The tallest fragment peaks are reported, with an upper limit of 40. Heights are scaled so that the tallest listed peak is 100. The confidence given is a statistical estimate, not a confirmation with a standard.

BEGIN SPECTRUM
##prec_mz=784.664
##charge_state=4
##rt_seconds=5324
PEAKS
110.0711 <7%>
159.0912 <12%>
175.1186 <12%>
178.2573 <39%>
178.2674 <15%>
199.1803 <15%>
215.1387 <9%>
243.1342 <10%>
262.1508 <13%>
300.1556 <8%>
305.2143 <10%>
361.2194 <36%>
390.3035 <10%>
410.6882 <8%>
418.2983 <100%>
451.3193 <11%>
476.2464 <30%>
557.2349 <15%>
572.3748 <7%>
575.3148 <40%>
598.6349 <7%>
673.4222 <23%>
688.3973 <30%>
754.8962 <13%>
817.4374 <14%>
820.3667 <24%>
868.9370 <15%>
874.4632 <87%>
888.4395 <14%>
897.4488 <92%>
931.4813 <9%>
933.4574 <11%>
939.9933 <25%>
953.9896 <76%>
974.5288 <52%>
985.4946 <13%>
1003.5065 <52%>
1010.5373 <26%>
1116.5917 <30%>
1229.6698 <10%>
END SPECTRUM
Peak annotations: y1 +R 175.1186, y2 +S 262.1508, y3 +V 361.2194, y4 +D 476.2464, y5 +V 575.3148, y6 +L 688.3973, y7 +E 817.4374, y8 +G 874.4632, y9 +E 1003.5065, y10 +L 1116.5917, y11 +L 1229.6698, b1 +(tmtpro)-L 418.2983, b3 +PG 572.3748, b4 +T 673.4222, b6 +WD 974.5288, b11^2 754.8962, b14^2 +GGN 868.9370, b15^2 +G 897.4488, b16^2 +I 953.9896, b17^2 +L 1010.5373, y9-H2O 985.4946, b15-H2O^2 888.4395, a1 390.3035, internal-LE-CO 215.1387, internal-LE 243.1342, internal-LEG 300.1556, internal-PGTWD 557.2349, Imm-H 110.0711, Imm-W 159.0912, cleaved tag 305.2143
Ranking:
1. (tmtpro)-LPGTWDPATHQGGNGILLEGELVDVSR - high, 99%
Mods: a TMTpro tag on the N-terminus | Chemical formula: C132[13C]7H220N36[15N]2O44 | Monoisotopic mass: 3134.6321 Da | Backbone bonds with an ion: 18 of 26 | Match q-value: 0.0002 | Source protein: Arpin (Arpin, Q9D0A3) | Position in protein: 20-46 | Neutral mass: 3134.627 Da

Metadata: Material from Mus musculus was analysed. Conditions of this sample: material: heart. The digestion used trypsin. Tandem mass spectra were obtained on Orbitrap Fusion Lumos by means of HCD fragmentation.